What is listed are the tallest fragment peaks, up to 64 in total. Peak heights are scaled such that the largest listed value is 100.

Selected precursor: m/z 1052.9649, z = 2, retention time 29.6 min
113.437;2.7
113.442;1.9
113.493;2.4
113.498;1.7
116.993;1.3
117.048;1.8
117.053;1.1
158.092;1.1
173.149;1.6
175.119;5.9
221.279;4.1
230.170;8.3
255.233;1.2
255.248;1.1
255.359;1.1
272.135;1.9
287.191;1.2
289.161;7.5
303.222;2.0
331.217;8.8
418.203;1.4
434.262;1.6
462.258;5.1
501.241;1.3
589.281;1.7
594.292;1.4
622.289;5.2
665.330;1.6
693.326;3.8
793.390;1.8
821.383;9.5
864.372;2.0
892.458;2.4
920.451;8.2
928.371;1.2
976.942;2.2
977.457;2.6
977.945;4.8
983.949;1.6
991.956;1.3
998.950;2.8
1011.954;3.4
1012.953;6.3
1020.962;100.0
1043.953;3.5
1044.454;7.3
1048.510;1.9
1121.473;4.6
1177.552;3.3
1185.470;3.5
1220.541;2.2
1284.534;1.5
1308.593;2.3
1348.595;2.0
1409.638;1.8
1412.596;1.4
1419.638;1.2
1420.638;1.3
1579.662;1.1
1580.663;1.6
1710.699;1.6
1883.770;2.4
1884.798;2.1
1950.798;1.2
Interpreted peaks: 175.119 y1 +R | 289.161 y2 +N | 418.203 y3 +E | 928.371 y7 | 1185.470 y10 +GAE | 1284.534 y11 +V | 1412.596 y12 +Q | 331.217 b1 +(tmt)-T | 462.258 b2 +M | 622.289 b3 +C(cam) | 693.326 b4 +A | 821.383 b5 +Q | 920.451 b6 +V | 1048.510 b8 +GA | 1177.552 b9 +E | 1308.593 b10 +M | 1409.638 b11 +T | 158.092 y1-NH3 | 272.135 y2-NH3 | 864.372 y7-CH4SO | 1121.473 y10-CH4SO | 1220.541 y11-CH4SO | 1348.595 y12-CH4SO | 1419.638 y13-CH4SO | 1579.662 y14-CH4SO | 1710.699 y15-CH4SO | 303.222 a1 | 434.262 a2 | 594.292 a3 | 665.330 a4 | 793.390 a5 | 892.458 a6 | 1020.962 precursor-CH4SO^2 | 1043.953 precursor-H2O^2 | 1044.454 precursor-NH3^2 | 230.170 intact tag | 1420.638 y13-CH4SO 13C | 1580.663 y14-CH4SO 13C
Match: (tmt)-TMC(cam)AQVGAEMTM(ox)MENR
Assignment confidence: 0.60
Competing matches: (tmt)-TMC(cam)AQVGAEMTMM(ox)ENR (confidence 0.35)
The doubt is over which residue is modified.
Protein: Adenylyl-sulfate reductase subunit alpha (DQK91_00230, A0A6P1ZPA3); Species: Oceanidesulfovibrio marinus

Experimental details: Taxonomy: Oceanidesulfovibrio marinus. Recorded for this sample: run type: fraction series; strain: CS1; material: cells. The digest was prepared with trypsin. MS/MS on Q Exactive Plus, fragmentation by HCD.